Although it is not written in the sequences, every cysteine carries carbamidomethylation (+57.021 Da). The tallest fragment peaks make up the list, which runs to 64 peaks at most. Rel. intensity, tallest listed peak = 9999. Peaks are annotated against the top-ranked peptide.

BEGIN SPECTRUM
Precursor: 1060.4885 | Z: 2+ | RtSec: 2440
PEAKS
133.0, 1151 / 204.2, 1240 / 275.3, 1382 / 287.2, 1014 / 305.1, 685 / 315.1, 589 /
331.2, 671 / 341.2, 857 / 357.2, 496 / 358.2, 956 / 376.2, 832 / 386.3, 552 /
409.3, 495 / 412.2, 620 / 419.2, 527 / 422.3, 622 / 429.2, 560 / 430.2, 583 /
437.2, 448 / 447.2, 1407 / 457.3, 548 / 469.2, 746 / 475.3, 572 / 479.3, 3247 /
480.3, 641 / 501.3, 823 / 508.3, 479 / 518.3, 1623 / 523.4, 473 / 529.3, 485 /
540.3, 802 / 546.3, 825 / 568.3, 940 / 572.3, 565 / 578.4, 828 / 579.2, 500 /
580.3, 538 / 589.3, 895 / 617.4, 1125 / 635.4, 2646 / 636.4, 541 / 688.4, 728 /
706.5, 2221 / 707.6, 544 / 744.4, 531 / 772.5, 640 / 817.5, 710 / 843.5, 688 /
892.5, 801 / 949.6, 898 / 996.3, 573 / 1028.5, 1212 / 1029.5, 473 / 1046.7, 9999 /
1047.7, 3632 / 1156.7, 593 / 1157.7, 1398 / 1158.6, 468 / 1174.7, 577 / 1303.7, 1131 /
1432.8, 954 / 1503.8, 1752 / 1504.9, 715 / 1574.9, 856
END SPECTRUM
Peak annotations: 204.2 y2; 275.3 y3; 331.2 b3; 422.3 y4; 447.2 a5; 457.3 b5-H2O; 475.3 b5; 479.3 y5; 480.3 y5 M+1; 518.3 a6; 529.3 b6-NH3; 546.3 b6; 578.4 y6; 589.3 a7; 617.4 b7; 635.4 y7; 636.4 y7 M+1; 706.5 y8; 707.6 y8 M+1; 817.5 b9; 892.5 y10; 949.6 y11; 1046.7 y12; 1047.7 y12 M+1; 1156.7 y13-H2O; 1157.7 y13-NH3; 1158.6 y13-NH3 M+1; 1174.7 y13; 1303.7 y14; 1432.8 y15; 1503.8 y16; 1504.9 y16 M+1; 1574.9 y17
Shortlist:
1. VACSGAAAEEQPGGEAGVGFAGK [firm]
PTMs: only the fixed ones
Protein: Transmembrane protein (TGME49_239610, A0A125YFL5)
Protein positions: 443-465

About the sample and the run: The sample comes from Toxoplasma gondii. Digestion was done with trypsin. The spectra were recorded on Orbitrap Eclipse. MS2 resolution: low (0.5 m/z tolerance).